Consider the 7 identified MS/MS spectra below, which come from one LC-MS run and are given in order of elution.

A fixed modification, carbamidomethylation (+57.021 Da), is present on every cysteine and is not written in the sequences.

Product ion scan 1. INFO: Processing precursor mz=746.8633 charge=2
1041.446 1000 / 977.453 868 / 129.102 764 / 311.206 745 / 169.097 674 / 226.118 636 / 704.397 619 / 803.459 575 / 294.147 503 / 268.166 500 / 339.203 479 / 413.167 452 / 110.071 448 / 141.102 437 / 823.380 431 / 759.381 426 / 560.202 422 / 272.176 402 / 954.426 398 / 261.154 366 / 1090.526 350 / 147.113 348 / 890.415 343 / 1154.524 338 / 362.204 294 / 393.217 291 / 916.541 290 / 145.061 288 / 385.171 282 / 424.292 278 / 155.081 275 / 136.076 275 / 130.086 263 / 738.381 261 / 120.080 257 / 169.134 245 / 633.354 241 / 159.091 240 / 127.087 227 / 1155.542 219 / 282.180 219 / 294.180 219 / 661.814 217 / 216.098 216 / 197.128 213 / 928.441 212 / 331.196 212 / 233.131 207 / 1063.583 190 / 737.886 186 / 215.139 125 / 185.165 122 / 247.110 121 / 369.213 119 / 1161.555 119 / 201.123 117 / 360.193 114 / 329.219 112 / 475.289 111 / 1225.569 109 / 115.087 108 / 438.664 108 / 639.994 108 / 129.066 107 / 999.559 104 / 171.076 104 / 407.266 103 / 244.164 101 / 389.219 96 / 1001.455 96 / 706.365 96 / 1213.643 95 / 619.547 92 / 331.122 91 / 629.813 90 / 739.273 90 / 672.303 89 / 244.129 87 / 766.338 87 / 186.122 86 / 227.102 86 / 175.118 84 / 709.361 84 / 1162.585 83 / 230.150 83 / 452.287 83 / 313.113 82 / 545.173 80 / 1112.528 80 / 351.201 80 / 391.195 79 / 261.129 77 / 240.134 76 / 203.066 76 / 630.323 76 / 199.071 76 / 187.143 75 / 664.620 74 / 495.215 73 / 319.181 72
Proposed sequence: LGPALSMGNCVVM[Oxidation]K
ID confidence: 0.90
Lower-ranked matches: none
Precursor mass error: -8.5 ppm
Intensity explained: 40%
Species: Mytilus edulis
Residues whose order the peaks leave open: L1-G2, G8-C10
Annotation: 129.102 y(1)-H2O | 130.086 y(1)-NH3 | 147.113 y(1) | 226.118 internal GPA | 230.150 y(2)-CH4SO | 268.166 b(3) | 282.180 internal PAL | 294.147 y(2) | 311.206 a(4) | 329.219 y(3)-CH4SO | 339.203 b(4) | 369.213 internal PALS | 393.217 y(3) | 424.292 a(5) | 452.287 b(5) | 661.814 y(12)^2 | 709.361 b(8)-H2O | 759.381 y(7)-CH4SO | 823.380 y(7) | 954.426 y(8) | 977.453 y(9)-CH4SO | 1001.455 b(10) | 1041.446 y(9) | 1154.524 y(10) | 1225.569 y(11)
Likely co-fragmented peptide: QSDVM[Oxidation]IVAGTLTNK/2 at m/z 746.89, with 216.098 b(2) | 261.154 y(2) | 331.122 b(3) | 362.204 y(3) | 475.289 y(4) | 633.354 y(6) | 704.397 y(7) | 803.459 y(8) | 916.541 y(9) | 1063.583 y(10)

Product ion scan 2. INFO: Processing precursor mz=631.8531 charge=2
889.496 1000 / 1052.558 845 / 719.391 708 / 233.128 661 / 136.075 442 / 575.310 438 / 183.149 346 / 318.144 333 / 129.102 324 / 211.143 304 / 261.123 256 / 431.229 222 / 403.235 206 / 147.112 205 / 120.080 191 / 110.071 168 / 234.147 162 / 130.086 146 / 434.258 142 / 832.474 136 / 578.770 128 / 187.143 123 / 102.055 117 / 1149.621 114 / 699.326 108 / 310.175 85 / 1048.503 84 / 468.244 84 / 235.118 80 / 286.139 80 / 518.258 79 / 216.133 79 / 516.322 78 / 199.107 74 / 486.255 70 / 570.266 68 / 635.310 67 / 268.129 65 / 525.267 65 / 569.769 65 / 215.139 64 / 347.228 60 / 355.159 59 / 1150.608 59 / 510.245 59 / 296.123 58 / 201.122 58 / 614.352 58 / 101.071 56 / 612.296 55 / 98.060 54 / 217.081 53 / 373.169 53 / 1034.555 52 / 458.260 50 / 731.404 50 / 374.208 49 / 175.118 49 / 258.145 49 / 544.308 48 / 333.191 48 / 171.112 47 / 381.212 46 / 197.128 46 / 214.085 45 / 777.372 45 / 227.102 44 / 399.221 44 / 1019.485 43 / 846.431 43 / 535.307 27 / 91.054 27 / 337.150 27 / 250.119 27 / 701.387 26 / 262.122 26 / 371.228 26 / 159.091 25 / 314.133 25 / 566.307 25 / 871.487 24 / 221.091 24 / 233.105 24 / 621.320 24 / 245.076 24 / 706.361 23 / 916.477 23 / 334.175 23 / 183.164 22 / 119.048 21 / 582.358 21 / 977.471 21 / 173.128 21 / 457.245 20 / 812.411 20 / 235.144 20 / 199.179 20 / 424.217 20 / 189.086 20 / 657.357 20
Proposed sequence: LPYGISPTSLSK
ID confidence: 0.99
Lower-ranked matches: none
Precursor mass error: -0.1 ppm
Intensity explained: 73%
Species: Mytilus edulis
Residues whose order the peaks leave open: S6-P7
Annotation: 129.102 y(1)-H2O | 130.086 y(1)-NH3 | 136.075 imm(Y) | 147.112 y(1) | 171.112 internal GI | 173.128 internal IS-CO | 183.149 a(2) | 189.086 internal TS | 199.107 internal PT | 201.122 internal IS | 211.143 b(2) | 216.133 y(2)-H2O | 221.091 internal YG | 233.128 internal PY-CO | 234.147 y(2) | 258.145 internal GIS | 261.123 internal PY | 268.129 internal SPT-H2O | 286.139 internal SPT | 318.144 internal PYG | 334.175 internal YGI | 347.228 y(3) | 373.169 internal SPTS | 374.208 b(3) | 399.221 internal ISPT | 403.235 a(4) | 431.229 b(4) | 434.258 y(4) | 486.255 internal PTSLS | 518.258 internal PYGIS | 535.307 y(5) | 544.308 b(5) | 566.307 y(11)-H2O^2 | 575.310 y(11)^2 | 614.352 y(6)-H2O | 701.387 y(7)-H2O | 719.391 y(7) | 832.474 y(8) | 871.487 y(9)-H2O | 889.496 y(9) | 916.477 b(9) | 1034.555 y(10)-H2O | 1052.558 y(10) | 1149.621 y(11)

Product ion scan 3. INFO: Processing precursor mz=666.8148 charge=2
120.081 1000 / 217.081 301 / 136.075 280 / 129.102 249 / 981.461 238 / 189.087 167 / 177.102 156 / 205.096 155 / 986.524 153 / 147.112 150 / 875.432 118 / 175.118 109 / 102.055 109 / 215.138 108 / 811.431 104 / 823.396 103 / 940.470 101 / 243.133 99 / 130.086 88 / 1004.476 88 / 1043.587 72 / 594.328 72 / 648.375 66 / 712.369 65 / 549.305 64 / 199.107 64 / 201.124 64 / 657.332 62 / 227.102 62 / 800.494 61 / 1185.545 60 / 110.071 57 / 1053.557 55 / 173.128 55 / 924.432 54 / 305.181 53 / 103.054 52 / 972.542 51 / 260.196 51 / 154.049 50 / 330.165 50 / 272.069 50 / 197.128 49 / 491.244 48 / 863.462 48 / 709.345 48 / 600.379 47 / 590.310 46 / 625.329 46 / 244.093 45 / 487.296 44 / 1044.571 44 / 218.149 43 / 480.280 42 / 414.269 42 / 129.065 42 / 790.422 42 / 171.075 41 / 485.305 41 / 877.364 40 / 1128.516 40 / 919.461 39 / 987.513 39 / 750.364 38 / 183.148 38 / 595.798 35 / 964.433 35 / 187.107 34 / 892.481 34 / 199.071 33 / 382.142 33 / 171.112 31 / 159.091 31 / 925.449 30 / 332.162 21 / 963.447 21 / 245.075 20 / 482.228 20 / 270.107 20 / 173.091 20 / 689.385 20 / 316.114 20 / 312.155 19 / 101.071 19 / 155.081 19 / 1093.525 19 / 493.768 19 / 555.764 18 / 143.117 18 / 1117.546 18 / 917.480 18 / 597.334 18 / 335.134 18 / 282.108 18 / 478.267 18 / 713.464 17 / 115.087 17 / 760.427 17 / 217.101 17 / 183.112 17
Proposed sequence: FGFGTNDNGYLK
ID confidence: 0.99
Lower-ranked matches: none
Precursor mass error: +0.3 ppm
Intensity explained: 42%
Residues whose order the peaks leave open: G9-Y10
Annotation: 120.081 imm(F) | 129.102 y(1)-H2O | 130.086 y(1)-NH3 | 136.075 imm(Y) | 147.112 y(1) | 177.102 a(2) | 205.096 b(2) | 260.196 y(2) | 335.134 internal NGY | 480.280 y(4) | 482.228 y(9)-H2O^2 | 491.244 y(9)^2 | 555.764 y(10)-H2O^2 | 594.328 y(5) | 709.345 y(6) | 823.396 y(7) | 924.432 y(8) | 963.447 y(9)-H2O | 964.433 y(9)-NH3 | 981.461 y(9) | 1128.516 y(10) | 1185.545 y(11)

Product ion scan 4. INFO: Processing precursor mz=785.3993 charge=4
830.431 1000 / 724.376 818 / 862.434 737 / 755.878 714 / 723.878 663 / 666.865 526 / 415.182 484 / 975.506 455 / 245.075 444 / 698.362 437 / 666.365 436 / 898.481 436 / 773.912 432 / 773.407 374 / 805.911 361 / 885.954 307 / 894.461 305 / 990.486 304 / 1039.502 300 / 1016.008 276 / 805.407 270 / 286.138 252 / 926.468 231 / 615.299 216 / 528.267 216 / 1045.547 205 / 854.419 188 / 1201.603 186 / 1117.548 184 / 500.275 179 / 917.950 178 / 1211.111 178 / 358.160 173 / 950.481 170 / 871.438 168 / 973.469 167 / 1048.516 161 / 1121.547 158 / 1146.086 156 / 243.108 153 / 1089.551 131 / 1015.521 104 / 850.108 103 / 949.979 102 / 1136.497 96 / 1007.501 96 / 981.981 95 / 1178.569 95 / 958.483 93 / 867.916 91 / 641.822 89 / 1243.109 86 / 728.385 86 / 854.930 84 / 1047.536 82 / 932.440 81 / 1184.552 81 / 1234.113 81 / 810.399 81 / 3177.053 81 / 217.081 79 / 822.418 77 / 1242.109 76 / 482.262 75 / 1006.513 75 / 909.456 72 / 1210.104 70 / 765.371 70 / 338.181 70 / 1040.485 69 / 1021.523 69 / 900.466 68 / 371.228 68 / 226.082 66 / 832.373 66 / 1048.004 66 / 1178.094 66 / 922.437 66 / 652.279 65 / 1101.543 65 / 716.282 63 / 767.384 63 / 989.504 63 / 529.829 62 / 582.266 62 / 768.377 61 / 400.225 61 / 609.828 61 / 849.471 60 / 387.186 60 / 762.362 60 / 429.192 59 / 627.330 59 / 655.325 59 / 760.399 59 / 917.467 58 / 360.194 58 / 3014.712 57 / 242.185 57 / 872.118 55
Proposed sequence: AVDEIKELFNQQNVDLSRPLIAM[Oxidation]CYR
ID confidence: 0.99
Lower-ranked matches: none
Precursor mass error: +1.4 ppm
Intensity explained: 62%
Species: Mytilus edulis
Residues whose order the peaks leave open: A1-D3, E7-L8, S17-R18, P19-I21, A22-C24, Y25-R26
Annotation: 286.138 b(3) | 338.181 y(2) | 358.160 internal DEI | 371.228 internal EIK | 387.186 a(4) | 415.182 b(4) | 528.267 b(5) | 641.822 y(10)^2 | 666.365 y(11)-CH4SO^2 | 666.865 y(11)-CH4SO^2 13C | 698.362 y(11)^2 | 716.282 y(5) | 723.878 y(12)-CH4SO^2 | 724.376 y(12)-CH4SO^2 13C | 755.878 y(12)^2 | 765.371 b(13)^2 | 767.384 b(7)-H2O | 768.377 b(7)-NH3 | 773.407 y(13)-CH4SO^2 | 773.912 y(13)-CH4SO^2 13C | 805.407 y(13)^2 | 805.911 b(14)-H2O^2 | 830.431 y(14)-CH4SO^2 | 862.434 y(14)^2 | 894.461 y(15)-CH4SO^2 | 898.481 b(8) | 917.467 y(15)-H2O^2 | 917.950 y(15)-NH3^2 | 926.468 y(15)^2 | 975.506 y(8)-CH4SO | 981.981 y(16)-NH3^2 | 990.486 y(16)^2 | 1039.502 y(8) | 1045.547 b(9) | 1178.569 y(9)-NH3 | 1210.104 y(20)-CH4SO^2 | 1242.109 y(20)^2

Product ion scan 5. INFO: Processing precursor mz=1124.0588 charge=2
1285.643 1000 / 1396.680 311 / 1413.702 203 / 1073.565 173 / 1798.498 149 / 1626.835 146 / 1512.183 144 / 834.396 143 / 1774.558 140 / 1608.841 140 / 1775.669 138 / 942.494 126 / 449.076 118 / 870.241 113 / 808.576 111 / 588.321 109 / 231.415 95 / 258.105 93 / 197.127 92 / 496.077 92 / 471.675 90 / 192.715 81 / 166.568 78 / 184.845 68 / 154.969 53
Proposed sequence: AADLSYNVQPDSVEGIWNLR
ID confidence: 0.90
Lower-ranked matches: none
Precursor mass error: +2.8 ppm
Intensity explained: 51%
Residues whose order the peaks leave open: A1-D3, L4-V8, P10-D11, S12-I16, W17-R20
Annotation: 258.105 b(3) | 588.321 y(4) | 834.396 b(8) | 1073.565 y(9) | 1285.643 y(11) | 1396.680 y(12)-NH3 | 1413.702 y(12)

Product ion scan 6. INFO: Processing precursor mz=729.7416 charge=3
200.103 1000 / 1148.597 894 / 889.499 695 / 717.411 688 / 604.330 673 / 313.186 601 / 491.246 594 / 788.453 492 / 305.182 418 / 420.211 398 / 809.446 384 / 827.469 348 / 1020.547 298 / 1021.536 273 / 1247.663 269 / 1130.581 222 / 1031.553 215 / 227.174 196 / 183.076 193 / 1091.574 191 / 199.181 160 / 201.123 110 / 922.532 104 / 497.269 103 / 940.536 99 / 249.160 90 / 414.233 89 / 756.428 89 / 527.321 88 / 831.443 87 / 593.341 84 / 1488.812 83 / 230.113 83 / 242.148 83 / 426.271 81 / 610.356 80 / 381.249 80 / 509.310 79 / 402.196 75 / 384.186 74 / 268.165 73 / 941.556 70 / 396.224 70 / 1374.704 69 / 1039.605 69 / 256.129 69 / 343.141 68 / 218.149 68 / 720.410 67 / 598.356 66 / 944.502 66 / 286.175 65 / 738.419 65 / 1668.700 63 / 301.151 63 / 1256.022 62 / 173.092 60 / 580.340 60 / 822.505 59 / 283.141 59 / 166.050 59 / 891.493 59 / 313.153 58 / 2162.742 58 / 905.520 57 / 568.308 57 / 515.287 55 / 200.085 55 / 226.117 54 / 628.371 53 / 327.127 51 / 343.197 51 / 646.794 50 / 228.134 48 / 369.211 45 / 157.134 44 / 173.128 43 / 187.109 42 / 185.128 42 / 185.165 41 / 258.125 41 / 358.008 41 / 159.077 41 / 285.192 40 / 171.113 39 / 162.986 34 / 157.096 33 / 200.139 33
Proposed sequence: AQLLTATGALVGAMTALLADSAK
ID confidence: 0.99
Lower-ranked matches: none
Precursor mass error: +2.2 ppm
Intensity explained: 79%
Species: Mytilus edulis
Residues whose order the peaks leave open: A1-Q2, A22-K23
Annotation: 157.096 internal VG | 157.134 internal AL-CO | 159.077 internal TG | 173.092 internal TA | 183.076 b(2)-NH3 | 185.128 internal AL | 199.181 internal LL-CO | 200.103 b(2) | 200.139 y(2)-H2O | 201.123 y(2)-NH3 | 218.149 y(2) | 227.174 internal LL | 228.134 internal VGA | 230.113 internal ATG | 242.148 internal QL | 268.165 internal LTA-H2O | 285.192 a(3) | 286.175 internal LTA | 301.151 internal ATGA | 305.182 y(3) | 313.186 b(3) | 343.197 internal TGAL | 402.196 y(4)-H2O | 420.211 y(4) | 426.271 b(4) | 491.246 y(5) | 509.310 b(5)-H2O | 527.321 b(5) | 580.340 b(6)-H2O | 598.356 b(6) | 604.330 y(6) | 717.411 y(7) | 738.419 b(8)-H2O | 756.428 b(8) | 788.453 y(8) | 809.446 b(9)-H2O | 827.469 b(9) | 889.499 y(9) | 922.532 b(10)-H2O | 940.536 b(10) | 1020.547 y(10) | 1039.605 b(11) | 1091.574 y(11) | 1130.581 y(12)-H2O | 1148.597 y(12) | 1247.663 y(13) | 1488.812 y(16)

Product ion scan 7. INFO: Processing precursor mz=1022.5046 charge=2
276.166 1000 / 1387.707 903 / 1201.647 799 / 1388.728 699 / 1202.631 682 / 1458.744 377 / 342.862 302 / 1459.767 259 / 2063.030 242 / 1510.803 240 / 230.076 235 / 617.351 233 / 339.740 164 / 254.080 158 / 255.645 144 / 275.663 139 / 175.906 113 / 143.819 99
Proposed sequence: DNLNEAWNDLLELIDTR
ID confidence: 0.90
Lower-ranked matches: none
Precursor mass error: +1.8 ppm
Intensity explained: 52%
Species: Mytilus edulis
Residues whose order the peaks leave open: D1-N2, L3-E5, N8-E12, L13-D15, T16-R17
Annotation: 230.076 b(2) | 276.166 y(2) | 617.351 y(5) | 1201.647 y(10) | 1387.707 y(11) | 1458.744 y(12)

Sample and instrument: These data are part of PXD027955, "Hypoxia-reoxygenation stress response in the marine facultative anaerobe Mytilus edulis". Source species: Mytilus edulis. Experimental condition: material: digestive gland mitochondria; extract: phosphoprotein enrichment; treatment: normoxic control. The peptides come from proteins digested with trypsin. Analysis was carried out on Q Exactive.